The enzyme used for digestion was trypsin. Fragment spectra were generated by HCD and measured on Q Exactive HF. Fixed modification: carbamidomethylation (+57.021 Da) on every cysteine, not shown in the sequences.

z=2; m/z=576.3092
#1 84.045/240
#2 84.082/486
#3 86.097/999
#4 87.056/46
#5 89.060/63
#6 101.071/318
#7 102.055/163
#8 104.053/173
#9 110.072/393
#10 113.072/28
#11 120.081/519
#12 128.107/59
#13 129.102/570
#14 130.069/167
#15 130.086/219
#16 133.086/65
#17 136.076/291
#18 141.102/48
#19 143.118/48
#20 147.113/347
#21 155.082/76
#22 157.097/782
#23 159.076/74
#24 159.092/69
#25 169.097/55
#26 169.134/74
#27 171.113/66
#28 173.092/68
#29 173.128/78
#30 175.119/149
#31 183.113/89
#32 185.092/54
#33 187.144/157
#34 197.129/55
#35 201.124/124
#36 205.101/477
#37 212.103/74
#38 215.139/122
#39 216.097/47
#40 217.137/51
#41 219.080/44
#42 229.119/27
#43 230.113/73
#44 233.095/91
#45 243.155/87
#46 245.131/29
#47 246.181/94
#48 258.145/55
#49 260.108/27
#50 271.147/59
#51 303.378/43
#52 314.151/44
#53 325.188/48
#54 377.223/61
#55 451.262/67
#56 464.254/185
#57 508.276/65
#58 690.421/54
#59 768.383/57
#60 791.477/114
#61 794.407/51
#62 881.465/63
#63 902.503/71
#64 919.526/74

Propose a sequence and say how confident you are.
1. TMQTLLSMVK	near certain, 99%

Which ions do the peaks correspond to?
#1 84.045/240 imm Q-17
#2 84.082/486 imm K-17
#3 86.097/999 imm L/I
#4 87.056/46 ?
#5 89.060/63 ?
#6 101.071/318 imm Q
#7 102.055/163 ?
#8 104.053/173 imm M
#9 110.072/393 ?
#10 113.072/28 ?
#11 120.081/519 ?
#12 128.107/59 ?
#13 129.102/570 y1-18
#14 130.069/167 ?
#15 130.086/219 y1-17
#16 133.086/65 ?
#17 136.076/291 ?
#18 141.102/48 ?
#19 143.118/48 ?
#20 147.113/347 y1
#21 155.082/76 ?
#22 157.097/782 ?
#23 159.076/74 ?
#24 159.092/69 ?
#25 169.097/55 ?
#26 169.134/74 ?
#27 171.113/66 ?
#28 173.092/68 ?
#29 173.128/78 ?
#30 175.119/149 ?
#31 183.113/89 ?
#32 185.092/54 ?
#33 187.144/157 ?
#34 197.129/55 ?
#35 201.124/124 ?
#36 205.101/477 a2
#37 212.103/74 ?
#38 215.139/122 ?
#39 216.097/47 ?
#40 217.137/51 ?
#41 219.080/44 ?
#42 229.119/27 ?
#43 230.113/73 ?
#44 233.095/91 b2
#45 243.155/87 ?
#46 245.131/29 ?
#47 246.181/94 y2
#48 258.145/55 ?
#49 260.108/27 ?
#50 271.147/59 ?
#51 303.378/43 ?
#52 314.151/44 ?
#53 325.188/48 ?
#54 377.223/61 y3
#55 451.262/67 y8-18^2
#56 464.254/185 y4
#57 508.276/65 ?
#58 690.421/54 y6
#59 768.383/57 ?
#60 791.477/114 y7
#61 794.407/51 ?
#62 881.465/63 ?
#63 902.503/71 y8-17
#64 919.526/74 y8

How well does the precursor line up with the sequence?
Taking 576.3118 as the calculated m/z, the error equals -4.5 ppm.

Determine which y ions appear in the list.
y1, y2, y3, y4, y6, y7 and y8.

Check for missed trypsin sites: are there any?
None were missed.

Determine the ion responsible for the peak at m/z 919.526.
m/z 919.526: y8, the last 8 residues (QTLLSMVK), charge 1+.